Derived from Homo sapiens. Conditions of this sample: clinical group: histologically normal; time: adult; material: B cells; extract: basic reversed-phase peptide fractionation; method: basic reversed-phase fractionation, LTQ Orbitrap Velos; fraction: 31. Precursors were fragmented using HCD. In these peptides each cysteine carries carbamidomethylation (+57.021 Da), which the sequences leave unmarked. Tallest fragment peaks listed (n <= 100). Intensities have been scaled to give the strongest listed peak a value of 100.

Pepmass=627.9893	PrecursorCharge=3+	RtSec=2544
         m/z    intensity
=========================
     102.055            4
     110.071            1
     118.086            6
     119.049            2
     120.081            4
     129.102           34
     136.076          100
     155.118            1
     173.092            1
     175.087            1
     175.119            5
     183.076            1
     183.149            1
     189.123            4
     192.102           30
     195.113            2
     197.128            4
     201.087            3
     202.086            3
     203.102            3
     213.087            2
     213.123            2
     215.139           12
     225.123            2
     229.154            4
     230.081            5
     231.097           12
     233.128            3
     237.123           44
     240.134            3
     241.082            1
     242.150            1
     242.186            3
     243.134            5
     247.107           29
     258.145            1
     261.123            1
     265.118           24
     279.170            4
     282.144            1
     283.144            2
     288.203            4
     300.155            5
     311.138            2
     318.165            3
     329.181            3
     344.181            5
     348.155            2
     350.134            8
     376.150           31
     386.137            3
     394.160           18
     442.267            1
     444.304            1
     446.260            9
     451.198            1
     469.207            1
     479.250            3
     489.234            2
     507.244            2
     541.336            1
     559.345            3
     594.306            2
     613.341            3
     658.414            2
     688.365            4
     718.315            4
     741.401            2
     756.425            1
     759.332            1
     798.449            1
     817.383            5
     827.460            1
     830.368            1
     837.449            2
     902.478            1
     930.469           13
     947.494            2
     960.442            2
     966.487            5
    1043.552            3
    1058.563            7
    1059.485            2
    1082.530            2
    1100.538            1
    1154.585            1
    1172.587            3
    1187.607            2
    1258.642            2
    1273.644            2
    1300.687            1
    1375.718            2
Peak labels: 118.086 = y1 +V, 189.123 = y2 +A, 318.165 = y3 +E, 446.260 = y4 +K, 559.345 = y5 +L, 658.414 = y6 +V, 902.478 = y8 +ED, 1375.718 = y12, 688.365 = y12++, 265.118 = b2 +YT, 394.160 = b3 +E, 507.244 = b4 +L, 300.155 = y3-H2O, 541.336 = y5-H2O, 247.107 = b2-H2O, 376.150 = b3-H2O, 489.234 = b4-H2O, 237.123 = a2, 479.250 = a4, 173.092 = EA-CO internal, 183.076 = EA-H2O internal, 201.087 = EA internal, 203.102 = TE-CO internal, 213.087 = TE-H2O internal, 215.139 = EL-CO internal, 225.123 = EL-H2O internal, 231.097 = TE internal, 233.128 = PY-CO internal, 240.134 = KE-H2O internal, 242.186 = LK internal, 243.134 = EL internal, 258.145 = KE internal, 261.123 = PY internal, 329.181 = KEA internal, 344.181 = TEL internal, 442.267 = LKEA internal, 718.315 = PYGRED internal, 102.055 = Imm-E, 136.076 = Imm-Y
Assignment: YTELPYGREDVLKEAV
Posterior probability: 0.99
PTMs: none | Molecular formula: C85H132N20O28 | Share of listed intensity explained: 64% | Backbone bonds with an ion: 10 of 15 | Species: Homo sapiens | Neutral mass: 1880.946 Da | Stretches of unproven order: Y1-T2, P5-R8, E9-D10